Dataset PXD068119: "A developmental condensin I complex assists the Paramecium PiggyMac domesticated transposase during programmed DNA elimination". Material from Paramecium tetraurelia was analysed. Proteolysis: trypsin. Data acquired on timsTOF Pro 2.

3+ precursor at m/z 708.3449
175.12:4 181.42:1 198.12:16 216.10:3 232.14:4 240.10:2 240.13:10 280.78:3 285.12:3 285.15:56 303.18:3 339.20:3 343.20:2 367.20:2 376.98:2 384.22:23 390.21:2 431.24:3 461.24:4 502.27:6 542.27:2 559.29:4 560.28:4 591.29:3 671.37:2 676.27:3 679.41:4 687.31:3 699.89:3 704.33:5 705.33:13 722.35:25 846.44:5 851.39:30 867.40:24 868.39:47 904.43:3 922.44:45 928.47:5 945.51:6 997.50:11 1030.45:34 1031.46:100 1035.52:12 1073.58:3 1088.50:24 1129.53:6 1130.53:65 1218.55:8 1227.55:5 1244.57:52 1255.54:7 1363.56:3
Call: IGELKSGD[Carbamidomethyl]AC[Carbamidomethyl]IAEYQQAGR
P(correct): 30%
Alternatives: IGE[Carbamidomethyl]LKSGDAC[Carbamidomethyl]IAEYQQAGR, probability 20%; [Carbamidomethyl]-IGELKSGDAC[Carbamidomethyl]IAEYQQAGR, probability 20%; another sequence or form, probability 30%
The peaks do not settle the modification site.
Precursor neutral mass: 2122.013 Da
Ion assignments, assuming the first:
175.12 4 y1
181.42 1 ?
198.12 16 ?
216.10 3 ?
232.14 4 y2
240.10 2 ?
240.13 10 ?
280.78 3 ?
285.12 3 ?
285.15 56 ?
303.18 3 y3
339.20 3 ?
343.20 2 b7^2
367.20 2 ?
376.98 2 ?
384.22 23 ?
390.21 2 ?
431.24 3 y4
461.24 4 ?
502.27 6 ?
542.27 2 ?
559.29 4 y5
560.28 4 ?
591.29 3 ?
671.37 2 ?
676.27 3 ?
679.41 4 ?
687.31 3 ?
699.89 3 ?
704.33 5 ?
705.33 13 y6-NH3
722.35 25 y6
846.44 5 ?
851.39 30 y7
867.40 24 ?
868.39 47 ?
904.43 3 y8-H2O
922.44 45 y8
928.47 5 b9
945.51 6 ?
997.50 11 ?
1030.45 34 ?
1031.46 100 ?
1035.52 12 y9
1073.58 3 ?
1088.50 24 b10
1129.53 6 ?
1130.53 65 ?
1218.55 8 ?
1227.55 5 ?
1244.57 52 ?
1255.54 7 ?
1363.56 3 ?